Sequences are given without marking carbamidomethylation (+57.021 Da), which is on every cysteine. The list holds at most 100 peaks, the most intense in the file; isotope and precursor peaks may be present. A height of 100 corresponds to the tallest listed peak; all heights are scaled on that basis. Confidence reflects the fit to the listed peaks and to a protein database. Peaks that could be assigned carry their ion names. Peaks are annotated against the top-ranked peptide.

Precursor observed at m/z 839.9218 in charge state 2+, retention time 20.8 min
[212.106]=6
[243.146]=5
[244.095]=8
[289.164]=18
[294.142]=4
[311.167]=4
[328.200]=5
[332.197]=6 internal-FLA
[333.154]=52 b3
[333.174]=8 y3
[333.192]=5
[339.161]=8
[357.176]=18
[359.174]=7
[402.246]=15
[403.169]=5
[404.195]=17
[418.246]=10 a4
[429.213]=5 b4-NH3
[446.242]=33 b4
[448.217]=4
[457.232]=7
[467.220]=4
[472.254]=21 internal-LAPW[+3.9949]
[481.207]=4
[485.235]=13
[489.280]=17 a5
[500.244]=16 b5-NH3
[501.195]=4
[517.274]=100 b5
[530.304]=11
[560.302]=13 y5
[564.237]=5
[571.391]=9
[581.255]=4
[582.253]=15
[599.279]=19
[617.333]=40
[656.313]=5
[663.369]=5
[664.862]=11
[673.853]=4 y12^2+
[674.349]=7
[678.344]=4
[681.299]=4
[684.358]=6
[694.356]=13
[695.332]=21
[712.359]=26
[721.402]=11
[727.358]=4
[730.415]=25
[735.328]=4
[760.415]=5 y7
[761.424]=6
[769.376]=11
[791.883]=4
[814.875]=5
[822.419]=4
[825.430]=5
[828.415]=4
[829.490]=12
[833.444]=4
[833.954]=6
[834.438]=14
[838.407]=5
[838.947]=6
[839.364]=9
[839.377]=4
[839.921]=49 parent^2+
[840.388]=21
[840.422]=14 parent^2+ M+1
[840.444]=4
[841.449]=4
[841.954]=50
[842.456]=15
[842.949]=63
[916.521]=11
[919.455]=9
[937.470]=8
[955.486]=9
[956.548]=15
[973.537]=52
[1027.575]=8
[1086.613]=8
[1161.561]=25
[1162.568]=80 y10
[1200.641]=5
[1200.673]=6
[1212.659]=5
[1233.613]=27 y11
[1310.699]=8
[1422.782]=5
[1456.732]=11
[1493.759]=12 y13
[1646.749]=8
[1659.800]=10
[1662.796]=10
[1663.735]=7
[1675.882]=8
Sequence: GQFLAPW[+3.9949]DTVNIGEK (good)
PTMs: oxidation to kynurenine on W7; Elemental formula: C76H115N19O24; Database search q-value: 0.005; From protein: 3-deoxy-8-phosphooctulonate synthase (Amuc_0676, B2UPX8); Position in protein: 136-150; Species: Akkermansia muciniphila; Neutral mass: 1677.829 Da; Order not shown by the fragments: G1-Q2, P6-D8, T9-V10, N11-I12, G13-K15

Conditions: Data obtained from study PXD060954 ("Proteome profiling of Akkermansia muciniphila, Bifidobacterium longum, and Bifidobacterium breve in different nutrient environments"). The specimen is from Akkermansia muciniphila ATCC BAA-835. Experimental condition: strain: ATCC BAA-835; treatment: monoculture; medium: BHI base medium; material: cell pellet; time: 24 h. The protein sample was treated with trypsin for digestion. Recorded on timsTOF Pro.